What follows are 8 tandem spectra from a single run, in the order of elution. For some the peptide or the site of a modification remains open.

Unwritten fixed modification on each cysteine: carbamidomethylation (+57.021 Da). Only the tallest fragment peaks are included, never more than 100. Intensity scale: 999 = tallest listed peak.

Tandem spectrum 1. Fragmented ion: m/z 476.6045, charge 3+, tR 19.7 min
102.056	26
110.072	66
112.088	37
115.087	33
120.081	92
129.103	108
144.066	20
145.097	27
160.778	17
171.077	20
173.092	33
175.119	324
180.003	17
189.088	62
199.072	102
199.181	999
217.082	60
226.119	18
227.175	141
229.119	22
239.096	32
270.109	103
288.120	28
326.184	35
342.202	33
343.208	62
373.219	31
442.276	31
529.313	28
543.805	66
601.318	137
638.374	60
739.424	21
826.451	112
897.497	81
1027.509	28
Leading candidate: LIDTAASTGRVPAR
Assignment confidence: 0.90
Explained peaks: 175.119 is y1 | 343.208 is y3 | 442.276 is y4 | 543.805 is y11(2+) | 601.318 is y12(2+) | 227.175 is b2 | 342.202 is b3 | 326.184 is y3-17 | 638.374 is y6-17 | 739.424 is y7-17 | 826.451 is y8-17 | 897.497 is y9-17 | 199.181 is a2 | 145.097 is internal TA-28 | 171.077 is internal ST-18 | 173.092 is internal TA | 189.088 is internal ST | 199.072 is internal DT-18 | 217.082 is internal DT | 229.119 is internal ID | 270.109 is internal DTA-18 | 288.120 is internal DTA | 112.088 is Imm-R-17

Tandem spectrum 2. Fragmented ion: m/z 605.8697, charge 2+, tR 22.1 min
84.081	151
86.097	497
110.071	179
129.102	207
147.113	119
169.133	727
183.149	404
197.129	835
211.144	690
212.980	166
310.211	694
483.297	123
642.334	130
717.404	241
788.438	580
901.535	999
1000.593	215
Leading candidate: LPVIAAYAHKK
Assignment confidence: 0.99
Explained peaks: 147.113 is y1 | 483.297 is y4 | 717.404 is y6 | 788.438 is y7 | 901.535 is y8 | 1000.593 is y9 | 211.144 is b2 | 310.211 is b3 | 129.102 is y1-18 | 183.149 is a2 | 169.133 is internal PV-28 | 197.129 is internal PV | 84.081 is Imm-K-17 | 86.097 is Imm-L/I | 110.071 is Imm-H

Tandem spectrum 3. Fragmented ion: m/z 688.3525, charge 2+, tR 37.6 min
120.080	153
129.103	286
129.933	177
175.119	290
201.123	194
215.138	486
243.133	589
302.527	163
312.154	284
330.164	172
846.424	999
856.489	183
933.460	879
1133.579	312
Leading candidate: IESISPTSGDTIR
Assignment confidence: 0.90
Explained peaks: 175.119 is y1 | 846.424 is y8 | 933.460 is y9 | 1133.579 is y11 | 243.133 is b2 | 330.164 is b3 | 312.154 is b3-18 | 215.138 is a2 | 201.123 is internal SI

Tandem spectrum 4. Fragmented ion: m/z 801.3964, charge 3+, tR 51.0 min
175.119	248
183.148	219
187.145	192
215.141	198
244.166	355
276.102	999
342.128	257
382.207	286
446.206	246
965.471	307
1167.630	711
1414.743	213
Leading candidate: AGM(+15.99)VAPDETTFVYLEGRPHAPK
Assignment confidence: 0.60
Explained peaks: 244.166 is y2 | 1167.630 is y10 | 276.102 is b3 | 446.206 is b5 | 382.207 is b5-64 | 342.128 is internal PDE

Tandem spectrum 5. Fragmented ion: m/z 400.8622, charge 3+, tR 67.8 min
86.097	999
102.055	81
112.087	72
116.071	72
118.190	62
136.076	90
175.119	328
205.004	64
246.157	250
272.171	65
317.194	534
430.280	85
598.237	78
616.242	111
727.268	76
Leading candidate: HVMECNLAAR
Assignment confidence: 0.90
Explained peaks: 175.119 is y1 | 246.157 is y2 | 317.194 is y3 | 430.280 is y4 | 86.097 is Imm-L/I | 102.055 is Imm-E | 112.087 is Imm-R-17

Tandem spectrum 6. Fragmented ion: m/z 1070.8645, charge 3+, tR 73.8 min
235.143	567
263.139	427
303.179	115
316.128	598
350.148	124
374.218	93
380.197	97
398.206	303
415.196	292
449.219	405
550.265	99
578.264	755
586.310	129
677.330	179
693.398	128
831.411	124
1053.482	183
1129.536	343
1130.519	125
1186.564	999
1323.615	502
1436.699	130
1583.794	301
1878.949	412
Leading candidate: VYWEVSGNPDGKPVVFLHGGPGSGTSPWQR
Assignment confidence: 0.90
Explained peaks: 303.179 is y2 | 586.310 is y4 | 831.411 is y7 | 1129.536 is y11 | 1186.564 is y12 | 1323.615 is y13 | 1436.699 is y14 | 1583.794 is y15 | 1878.949 is y18 | 263.139 is b2 | 449.219 is b3 | 578.264 is b4 | 677.330 is b5 | 235.143 is a2 | 550.265 is a4 | 316.128 is internal WE | 350.148 is internal YW | 398.206 is internal PDGK | 415.196 is internal WEV

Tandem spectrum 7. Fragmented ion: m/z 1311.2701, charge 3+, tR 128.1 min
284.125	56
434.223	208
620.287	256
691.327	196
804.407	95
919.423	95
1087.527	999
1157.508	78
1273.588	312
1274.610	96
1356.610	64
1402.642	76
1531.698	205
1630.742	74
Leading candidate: SGTTGNFTDYLAQTAGDVWTAGSVEEWPADLAGESAEK
Assignment confidence: 0.90
Explained peaks: 434.223 is y4 | 620.287 is y6 | 691.327 is y7 | 804.407 is y8 | 919.423 is y9 | 1087.527 is y11 | 1273.588 is y12 | 1402.642 is y13 | 1531.698 is y14 | 1630.742 is y15 | 1157.508 is b11 | 1356.610 is b13 | 284.125 is internal PAD

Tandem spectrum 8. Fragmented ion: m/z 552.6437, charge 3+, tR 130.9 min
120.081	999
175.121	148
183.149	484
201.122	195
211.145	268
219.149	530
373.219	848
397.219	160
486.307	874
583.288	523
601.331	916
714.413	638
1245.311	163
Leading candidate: VFPLWADILDLPTR
Assignment confidence: 0.90
Explained peaks: 175.121 is y1 | 373.219 is y3 | 486.307 is y4 | 601.331 is y5 | 714.413 is y6 | 219.149 is a2 | 183.149 is internal PL-28 | 211.145 is internal PL | 583.288 is internal PLWAD | 120.081 is Imm-F

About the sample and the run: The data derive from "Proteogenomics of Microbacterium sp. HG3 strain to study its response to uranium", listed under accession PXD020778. The sample was sourced from Microbacterium sp. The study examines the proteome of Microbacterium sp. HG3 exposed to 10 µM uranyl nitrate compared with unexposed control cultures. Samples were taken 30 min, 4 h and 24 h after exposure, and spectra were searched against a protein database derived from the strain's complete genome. The sample: strain: HG3. Proteolytic enzyme: trypsin. Tandem mass spectra were obtained on Q Exactive HF.